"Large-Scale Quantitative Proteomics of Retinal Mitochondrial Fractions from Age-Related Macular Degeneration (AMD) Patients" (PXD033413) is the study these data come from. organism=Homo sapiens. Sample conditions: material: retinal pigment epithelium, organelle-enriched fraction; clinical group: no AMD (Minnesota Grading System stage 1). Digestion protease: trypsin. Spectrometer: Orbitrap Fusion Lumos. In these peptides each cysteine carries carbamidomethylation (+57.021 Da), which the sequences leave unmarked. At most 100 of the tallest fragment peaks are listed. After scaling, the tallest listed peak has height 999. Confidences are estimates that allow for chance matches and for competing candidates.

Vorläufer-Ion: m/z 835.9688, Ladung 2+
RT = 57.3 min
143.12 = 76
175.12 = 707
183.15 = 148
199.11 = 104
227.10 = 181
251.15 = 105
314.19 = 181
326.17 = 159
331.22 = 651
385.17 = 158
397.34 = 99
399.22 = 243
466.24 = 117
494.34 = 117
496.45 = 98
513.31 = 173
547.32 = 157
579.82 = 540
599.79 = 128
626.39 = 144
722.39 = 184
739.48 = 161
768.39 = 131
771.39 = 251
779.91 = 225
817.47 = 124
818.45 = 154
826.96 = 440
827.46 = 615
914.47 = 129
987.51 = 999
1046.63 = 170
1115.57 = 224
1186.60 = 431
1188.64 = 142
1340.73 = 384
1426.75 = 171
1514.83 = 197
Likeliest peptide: KVLGDLIFNQPDRR
Conf.: high, 90%
Modifications: none
Molecular formula: C74H123N23O21
Theoretical neutral mass: 1669.9264 Da
Precursor mass error: -2.0 ppm
Matched intensity: 52%
Bond coverage: 6 of 13
Protein: Dephospho-CoA kinase domain-containing protein (DCAKD, Q8WVC6)
Position in protein: 67-80
Organism: Homo sapiens
Neutral mass: 1669.923 Da
Stretches of unproven order: K1-V2, L3-D5, F8-D12
Assigned peaks:
175.12	y1
314.19	y2-NH3
331.22	y2
399.22	internal LGDL
513.31	b5
579.82	y9 2+
626.39	b6
722.39	y12 2+
739.48	b7
768.39	y6-NH3
826.96	p-H2O 2+
827.46	p-NH3 2+
914.47	y7-H2O
1340.73	b12
1426.75	y12-NH3